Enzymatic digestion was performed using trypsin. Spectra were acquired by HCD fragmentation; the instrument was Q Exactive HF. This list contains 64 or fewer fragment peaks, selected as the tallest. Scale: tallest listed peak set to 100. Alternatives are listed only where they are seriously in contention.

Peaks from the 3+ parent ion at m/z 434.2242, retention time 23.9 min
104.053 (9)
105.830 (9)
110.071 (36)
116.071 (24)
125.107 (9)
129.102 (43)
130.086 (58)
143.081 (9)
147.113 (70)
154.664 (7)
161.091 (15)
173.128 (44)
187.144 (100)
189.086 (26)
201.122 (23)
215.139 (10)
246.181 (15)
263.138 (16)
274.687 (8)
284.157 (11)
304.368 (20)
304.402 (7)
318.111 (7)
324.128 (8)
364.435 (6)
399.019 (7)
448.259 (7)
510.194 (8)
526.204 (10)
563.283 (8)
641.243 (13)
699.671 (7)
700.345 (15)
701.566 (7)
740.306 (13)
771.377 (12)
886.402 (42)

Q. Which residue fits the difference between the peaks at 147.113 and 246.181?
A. That is a gap of 99.068, so it matches valine (V) (residue mass 99.068).

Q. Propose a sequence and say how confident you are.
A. LSTLDAHDAMVK - high

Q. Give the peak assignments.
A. 104.05: immonium M; 110.07: immonium H; 129.10: y1-H2O; 130.09: y1-NH3; 147.11: y1; 161.09: internal-ST-CO; 173.13: a2; 187.14: internal-TL-CO; 189.09: internal-ST; 201.12: b2; 215.14: internal-TL; 246.18: y2; 284.16: b3-H2O; 318.11: internal-DAM; 324.13: internal-DAH; 448.26: y4; 563.28: y5; 700.35: y6; 771.38: y7; 886.40: y8

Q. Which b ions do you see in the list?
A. b2.